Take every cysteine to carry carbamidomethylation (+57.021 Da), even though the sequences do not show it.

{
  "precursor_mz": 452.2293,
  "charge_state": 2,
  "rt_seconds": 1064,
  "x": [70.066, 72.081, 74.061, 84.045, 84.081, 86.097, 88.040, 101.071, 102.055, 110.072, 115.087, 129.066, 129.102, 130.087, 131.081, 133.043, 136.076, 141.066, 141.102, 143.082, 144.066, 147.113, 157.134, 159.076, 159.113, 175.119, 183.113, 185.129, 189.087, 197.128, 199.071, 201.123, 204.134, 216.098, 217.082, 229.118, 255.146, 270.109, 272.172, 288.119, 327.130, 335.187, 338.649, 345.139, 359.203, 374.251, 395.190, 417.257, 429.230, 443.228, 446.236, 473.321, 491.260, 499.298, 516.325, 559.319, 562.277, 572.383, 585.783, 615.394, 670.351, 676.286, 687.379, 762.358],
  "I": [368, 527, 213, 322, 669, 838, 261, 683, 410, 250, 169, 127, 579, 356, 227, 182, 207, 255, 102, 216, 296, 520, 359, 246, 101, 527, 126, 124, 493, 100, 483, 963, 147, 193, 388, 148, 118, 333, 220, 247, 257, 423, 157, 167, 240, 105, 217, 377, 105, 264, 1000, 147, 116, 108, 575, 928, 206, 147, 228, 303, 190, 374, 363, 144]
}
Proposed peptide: DTQLSSPR
Probability: 99%
PTMs: none
Formula: C36H62N12O15
Error: -1.9 ppm
Backbone bonds with an ion: 6 of 7
Observed mass: 902.444 Da
Residues the ladder does not order: D1-T2
Ions assigned:
175.119	y1
272.172	y2
359.203	y3
446.236	y4
559.319	y5
687.379	y6
217.082	b2
345.139	b3
255.146	y2-NH3
670.351	y6-NH3
335.187	y6-H2O++
199.071	b2-H2O
327.130	b3-H2O
88.040	a1
189.087	a2
443.228	p-H2O++
70.066	imm P
74.061	imm T
84.045	imm Q-NH3
86.097	imm L/I
101.071	imm Q

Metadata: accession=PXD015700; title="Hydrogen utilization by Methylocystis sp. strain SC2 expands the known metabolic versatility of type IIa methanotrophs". Organism: Methylocystis hydrogenophila. Conditions of this sample: strain: SC2; material: cells. Protein digestion was performed with trypsin. For these measurements the instrument was Q Exactive.